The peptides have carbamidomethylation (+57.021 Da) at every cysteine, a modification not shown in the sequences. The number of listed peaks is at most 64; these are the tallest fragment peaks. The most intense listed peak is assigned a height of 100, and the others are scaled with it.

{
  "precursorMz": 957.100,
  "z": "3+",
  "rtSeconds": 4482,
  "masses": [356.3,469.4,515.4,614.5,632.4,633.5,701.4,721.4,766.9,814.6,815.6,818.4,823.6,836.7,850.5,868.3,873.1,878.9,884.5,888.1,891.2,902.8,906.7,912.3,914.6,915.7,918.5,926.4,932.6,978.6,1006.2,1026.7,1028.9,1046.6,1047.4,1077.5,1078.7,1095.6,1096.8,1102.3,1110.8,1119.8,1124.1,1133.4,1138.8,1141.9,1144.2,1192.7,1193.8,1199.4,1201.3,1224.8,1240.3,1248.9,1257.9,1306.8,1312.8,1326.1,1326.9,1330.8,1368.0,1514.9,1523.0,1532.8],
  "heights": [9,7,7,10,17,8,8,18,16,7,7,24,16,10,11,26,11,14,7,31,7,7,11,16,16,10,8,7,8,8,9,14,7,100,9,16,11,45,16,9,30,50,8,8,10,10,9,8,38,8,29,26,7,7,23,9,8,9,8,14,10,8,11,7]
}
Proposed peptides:
#1 ESELEEFEHSISDLEYNWYLHTV: 0.99
Modifications: none | Elemental formula: C130H181N29O45 | Calculated monoisotopic mass: 2868.2766 Da | Share of listed intensity explained: 46% | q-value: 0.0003
Peak assignments:
1119.8 b18^2+
1095.6 y8
888.1 b15^2+
1110.8 b18-H2O^2+
1201.3 b19^2+
1224.8 y9
818.4 y6
1257.9 b20^2+
632.4 y5
766.9 b13^2+
914.6 y7-H2O or y22^3+
823.6 b14^2+
1096.8 y8 13C
1330.8 b11
1026.7 b17^2+
1141.9 y18^2+
356.3 y3
1326.1 b21^2+
918.5 b22^3+
932.6 y7
633.5 y5 13C
1532.8 b13
469.4 y4
814.6 b14-H2O^2+

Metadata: Protein digestion was performed with trypsin. Fragment m/z values are accurate only to about 0.5.